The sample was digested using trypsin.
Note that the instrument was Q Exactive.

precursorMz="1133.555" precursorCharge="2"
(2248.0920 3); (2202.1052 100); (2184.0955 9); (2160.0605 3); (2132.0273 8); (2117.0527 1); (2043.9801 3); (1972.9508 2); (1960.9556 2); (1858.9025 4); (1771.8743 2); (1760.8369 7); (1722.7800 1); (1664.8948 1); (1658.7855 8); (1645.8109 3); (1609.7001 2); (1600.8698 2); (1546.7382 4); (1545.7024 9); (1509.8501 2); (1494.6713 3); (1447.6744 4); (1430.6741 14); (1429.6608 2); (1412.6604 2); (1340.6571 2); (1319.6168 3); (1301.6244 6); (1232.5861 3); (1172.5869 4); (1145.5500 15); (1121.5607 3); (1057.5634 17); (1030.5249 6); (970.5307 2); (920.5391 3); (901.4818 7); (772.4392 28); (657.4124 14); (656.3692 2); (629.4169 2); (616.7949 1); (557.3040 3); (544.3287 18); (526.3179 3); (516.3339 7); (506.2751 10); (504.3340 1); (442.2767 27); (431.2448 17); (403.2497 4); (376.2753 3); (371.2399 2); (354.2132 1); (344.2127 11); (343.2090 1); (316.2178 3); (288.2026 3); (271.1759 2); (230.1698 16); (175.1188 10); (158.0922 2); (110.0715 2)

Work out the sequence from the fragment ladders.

The precursor ion (m/z 1133.555, charge 2+) has a neutral mass of 2265.095 Da.

y series, reading in from the C-terminus, initial value water plus a proton (19.018):
y1 175.1188: +156.1010 = R
y2 288.2026: +113.0838 = L/I
y4 506.2751: +218.0725 = a mass that would fit A + M(+15.99), or M + S
y 1121.5607: +615.2856 = an unread stretch
y 1494.6713: +373.1106 = an unread stretch
y 1609.7001: +115.0288 = D
y 1722.7800: +113.0799 = L/I
From the final y ion to the full peptide (MH+): 543.32 = an unread stretch

The b ions, taken from the N-terminus, build up from a proton (1.007):
b1 344.2127: +343.2054 = N with the terminal +229.16
b2 431.2448: +87.0321 = S
b3 544.3287: +113.0839 = L/I
b4 657.4124: +113.0837 = L/I
b5 772.4392: +115.0268 = D
b6 901.4818: +129.0426 = E
b7 1030.5249: +129.0431 = E
b8 1145.5500: +115.0251 = D
b9 1232.5861: +87.0361 = S
b10 1319.6168: +87.0307 = S
b11 1447.6744: +128.0576 = Q
b12 1546.7382: +99.0638 = V
b13 1645.8109: +99.0727 = V
b14 1760.8369: +115.0260 = D

So far the sequence reads [TMT6plex]-NSLLDEEDSSQVVD[218.0725]LR, with masses in place of the unread parts. Leu and Ile weigh the same, so both are written L.

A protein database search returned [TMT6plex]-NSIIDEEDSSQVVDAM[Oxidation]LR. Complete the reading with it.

218.0725: AM[Oxidation], 218.073 by calculation
Calculated mass 2265.100 Da; observed 2265.095 Da.

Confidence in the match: near certain
Peak annotations: 175.1188 (y1), 288.2026 (y2), 506.2751 (y4), 1121.5607 (y10), 1494.6713 (y13), 1609.7001 (y14), 1722.7800 (y15), 344.2127 (b1), 431.2448 (b2), 544.3287 (b3), 657.4124 (b4), 772.4392 (b5), 901.4818 (b6), 1030.5249 (b7), 1145.5500 (b8), 1232.5861 (b9), 1319.6168 (b10), 1447.6744 (b11), 1546.7382 (b12), 1645.8109 (b13), 1760.8369 (b14), 158.0922 (y1-NH3), 271.1759 (y2-NH3), 371.2399 (y3-CH4SO), 442.2767 (y4-CH4SO), 557.3040 (y5-CH4SO), 656.3692 (y6-CH4SO), 970.5307 (y9-CH4SO), 1057.5634 (y10-CH4SO), 1172.5869 (y11-CH4SO), 1301.6244 (y12-CH4SO), 1430.6741 (y13-CH4SO), 1545.7024 (y14-CH4SO), 1658.7855 (y15-CH4SO), 1771.8743 (y16-CH4SO), 1858.9025 (y17-CH4SO), 526.3179 (b3-H2O), 1429.6608 (b11-H2O), 316.2178 (a1), 403.2497 (a2), 516.3339 (a3), 629.4169 (a4), 230.1698 (cleaved tag)